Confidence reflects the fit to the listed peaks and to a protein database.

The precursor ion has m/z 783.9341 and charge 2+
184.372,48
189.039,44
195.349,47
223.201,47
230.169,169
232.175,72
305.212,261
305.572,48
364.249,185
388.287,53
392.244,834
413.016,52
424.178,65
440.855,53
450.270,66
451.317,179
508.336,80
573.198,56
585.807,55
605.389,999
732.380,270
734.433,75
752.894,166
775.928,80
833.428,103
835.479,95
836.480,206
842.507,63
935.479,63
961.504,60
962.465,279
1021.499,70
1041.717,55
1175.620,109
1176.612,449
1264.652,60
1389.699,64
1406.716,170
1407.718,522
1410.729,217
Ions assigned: [(305.212, "whole tag"), (364.249, "a_1"), (392.244, "b_1"), (451.317, "y_1"), (508.336, "y_2"), (605.389, "y_3"), (732.380, "b_4"), (734.433, "y_4"), (833.428, "b_5"), (835.479, "y_5"), (962.465, "b_6"), (1175.620, "y_8")]
Possible identities:
  [TMTpro]-SPQDTEPGK[TMTpro]	99%
Mods: a TMTpro tag on the N-terminus and a TMTpro tag on K9 | Error: -0.6 ppm | Matched intensity: 53% | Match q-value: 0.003 | Protein match: Prostate androgen-regulated mucin-like protein 1 homolog (Parm1, Q923D3) | Protein's organism: Mus musculus | Neutral mass: 1565.854 Da | Order not fixed by the main ion series: P2-D4

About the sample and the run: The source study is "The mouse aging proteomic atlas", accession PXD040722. The sample was sourced from Mus musculus. Conditions of this sample: strain: C57BL/6J; genotype: wild type; mixed in run: ages 6, 15, 24 and 30 months. Digestion was done with trypsin. MS instrument: Orbitrap Fusion Lumos.